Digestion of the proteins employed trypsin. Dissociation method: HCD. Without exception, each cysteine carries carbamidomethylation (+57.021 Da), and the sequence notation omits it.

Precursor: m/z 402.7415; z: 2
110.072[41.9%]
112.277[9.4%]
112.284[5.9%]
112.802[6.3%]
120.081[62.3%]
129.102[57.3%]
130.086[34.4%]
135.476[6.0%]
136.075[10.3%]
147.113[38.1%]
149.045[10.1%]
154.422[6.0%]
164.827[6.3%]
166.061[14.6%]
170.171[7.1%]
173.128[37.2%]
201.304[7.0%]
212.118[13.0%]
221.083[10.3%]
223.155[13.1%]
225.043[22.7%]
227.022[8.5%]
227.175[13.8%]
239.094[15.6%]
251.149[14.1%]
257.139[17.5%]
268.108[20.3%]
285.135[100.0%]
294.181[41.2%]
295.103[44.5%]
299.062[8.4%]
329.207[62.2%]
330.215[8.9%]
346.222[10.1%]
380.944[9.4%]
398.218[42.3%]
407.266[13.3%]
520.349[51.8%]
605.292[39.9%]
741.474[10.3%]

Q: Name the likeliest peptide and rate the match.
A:
#1 FHILFK - 99%

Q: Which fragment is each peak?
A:
- immonium H, 110.072
- immonium F, 120.081
- y1-H2O, 129.102
- y1-NH3, 130.086
- y1, 147.113
- int HI-CO, 223.155
- int IL, 227.175
- int HI, 251.149
- a2, 257.139
- b2, 285.135
- y2, 294.181
- y5++, 329.207
- b3, 398.218
- y3, 407.266
- y4, 520.349

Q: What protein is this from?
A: Neural cell adhesion molecule L1 (L1CAM, P32004), residues 1047 to 1052.

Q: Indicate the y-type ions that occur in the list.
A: y1, y2, y3, y4 and y5.

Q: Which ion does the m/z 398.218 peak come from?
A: Peak at m/z 398.218, assigned b3: the first 3 residues (FHI), charge 1+.

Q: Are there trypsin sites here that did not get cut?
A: No, none.